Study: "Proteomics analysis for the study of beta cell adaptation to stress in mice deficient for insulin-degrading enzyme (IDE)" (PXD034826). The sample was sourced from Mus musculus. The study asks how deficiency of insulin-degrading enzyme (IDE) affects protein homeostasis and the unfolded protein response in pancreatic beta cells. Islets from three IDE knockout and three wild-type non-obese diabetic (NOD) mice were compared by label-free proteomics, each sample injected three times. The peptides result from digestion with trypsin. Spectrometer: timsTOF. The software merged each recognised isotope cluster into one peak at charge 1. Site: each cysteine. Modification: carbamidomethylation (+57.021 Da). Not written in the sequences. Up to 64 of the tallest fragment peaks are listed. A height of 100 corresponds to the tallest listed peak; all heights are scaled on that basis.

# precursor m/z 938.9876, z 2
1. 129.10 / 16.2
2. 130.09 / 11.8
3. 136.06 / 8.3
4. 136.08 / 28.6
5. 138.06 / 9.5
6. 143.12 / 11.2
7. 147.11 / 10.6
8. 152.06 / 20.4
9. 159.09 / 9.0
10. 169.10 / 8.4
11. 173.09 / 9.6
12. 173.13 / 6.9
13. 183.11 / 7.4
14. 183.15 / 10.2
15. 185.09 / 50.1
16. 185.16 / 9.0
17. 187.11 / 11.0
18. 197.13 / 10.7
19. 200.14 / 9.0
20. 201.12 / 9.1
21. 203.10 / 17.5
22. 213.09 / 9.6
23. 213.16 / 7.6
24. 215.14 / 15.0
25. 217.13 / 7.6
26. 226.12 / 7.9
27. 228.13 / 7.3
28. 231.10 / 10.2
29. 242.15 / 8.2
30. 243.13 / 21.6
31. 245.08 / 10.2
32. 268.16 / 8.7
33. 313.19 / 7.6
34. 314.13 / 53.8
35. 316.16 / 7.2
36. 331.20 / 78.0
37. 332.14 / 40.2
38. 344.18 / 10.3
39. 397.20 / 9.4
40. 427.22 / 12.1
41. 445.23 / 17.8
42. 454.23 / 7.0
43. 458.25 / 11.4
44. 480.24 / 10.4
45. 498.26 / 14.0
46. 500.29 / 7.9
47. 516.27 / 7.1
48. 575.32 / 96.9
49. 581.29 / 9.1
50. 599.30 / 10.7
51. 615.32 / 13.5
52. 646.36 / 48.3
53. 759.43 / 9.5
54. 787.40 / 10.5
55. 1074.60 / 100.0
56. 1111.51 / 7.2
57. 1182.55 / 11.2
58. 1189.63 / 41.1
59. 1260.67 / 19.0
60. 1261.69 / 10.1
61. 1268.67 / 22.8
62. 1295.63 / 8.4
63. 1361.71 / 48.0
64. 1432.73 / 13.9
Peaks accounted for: 147.11 y1 +K; 331.20 y3 +PS; 575.32 y5 +PF; 646.36 y6 +A; 759.43 y7 +L; 1074.60 y10 +PFA; 1189.63 y11 +D; 1260.67 y12 +A; 1361.71 y13 +T; 1432.73 y14 +A; 203.10 b2 +TT; 332.14 b3 +E; 445.23 b4 +L; 516.27 b5 +A; 129.10 y1-H2O; 130.09 y1-NH3; 313.19 y3-H2O; 185.09 b2-H2O; 314.13 b3-H2O; 427.22 b4-H2O; 498.26 b5-H2O; 599.30 b6-H2O; 169.10 int. AP; 173.09 int. AT; 213.09 int. DP; 215.14 int. EL-CO; 231.10 int. TE; 243.13 int. EL; 316.16 int. PFA; 344.18 int. TEL; 500.29 int. PFALA
Shortlist:
* TTELATADPFALAPFPSK 0.99
Mods: none | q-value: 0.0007